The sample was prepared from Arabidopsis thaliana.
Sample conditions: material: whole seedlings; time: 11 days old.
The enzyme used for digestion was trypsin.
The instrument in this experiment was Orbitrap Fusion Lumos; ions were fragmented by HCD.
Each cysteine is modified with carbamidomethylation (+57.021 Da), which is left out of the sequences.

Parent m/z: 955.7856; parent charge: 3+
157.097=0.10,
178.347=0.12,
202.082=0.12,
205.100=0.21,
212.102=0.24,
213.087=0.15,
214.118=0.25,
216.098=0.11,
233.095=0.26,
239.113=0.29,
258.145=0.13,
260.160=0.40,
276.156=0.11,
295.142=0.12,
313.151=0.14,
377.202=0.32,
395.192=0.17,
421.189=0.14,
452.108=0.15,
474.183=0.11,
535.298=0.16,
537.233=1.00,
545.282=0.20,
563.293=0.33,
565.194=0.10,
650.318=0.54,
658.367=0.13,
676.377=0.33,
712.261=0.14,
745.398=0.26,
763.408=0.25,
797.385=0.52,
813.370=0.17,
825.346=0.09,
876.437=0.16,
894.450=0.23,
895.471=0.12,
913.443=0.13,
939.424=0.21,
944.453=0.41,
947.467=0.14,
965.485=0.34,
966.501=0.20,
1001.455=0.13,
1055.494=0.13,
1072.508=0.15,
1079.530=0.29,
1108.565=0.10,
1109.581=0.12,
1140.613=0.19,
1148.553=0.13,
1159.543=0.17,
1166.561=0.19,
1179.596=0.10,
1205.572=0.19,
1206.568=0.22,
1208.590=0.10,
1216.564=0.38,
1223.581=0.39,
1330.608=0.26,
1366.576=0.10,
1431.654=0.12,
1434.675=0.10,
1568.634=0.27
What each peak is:
y4+: 537.233
y5+: 650.318
y6+: 797.385
y7+: 944.453
b13+: 1223.581
y10+: 1216.564
b10+: 965.485
b7+: 676.377
b6+: 563.293
y3+: 377.202
b2+: 239.113
b11+: 1079.530
y11+: 1330.608
b8-H2O+: 745.398
b8+: 763.408
int. PN: 212.102
b9+: 894.450
b13-H2O+ 13C: 1206.568
b6-H2O+: 545.282
b12+: 1166.561
b13-H2O+: 1205.572
y14-NH3++: 813.370
y9+: 1159.543
b9-H2O+: 876.437
a6+: 535.298
y8+: 1072.508
b10-H2O+: 947.467
int. FIC: 421.189
int. PNT: 313.151
y8-NH3+: 1055.494
y2-H2O+: 258.145
b7-H2O+: 658.367
b12-H2O+: 1148.553
int. NS: 202.082
y12+: 1431.654
int. FF: 295.142
int. NT: 216.098
y2+: 276.156
b15+: 1434.675
Sequence: HTGPGILSMANSGPNTNGSQFFICTEK
Confidence in the match: 0.99
Mods: only the fixed ones
Molecular formula: C122H189N35O41S2
Bonds covered: 20 of 26
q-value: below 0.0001
From protein: Peptidyl-prolyl cis-trans isomerase CYP19-3 (CYP19-3, Q38867)
Residues: 99-125
Species: Arabidopsis thaliana
Precursor neutral mass: 2864.335 Da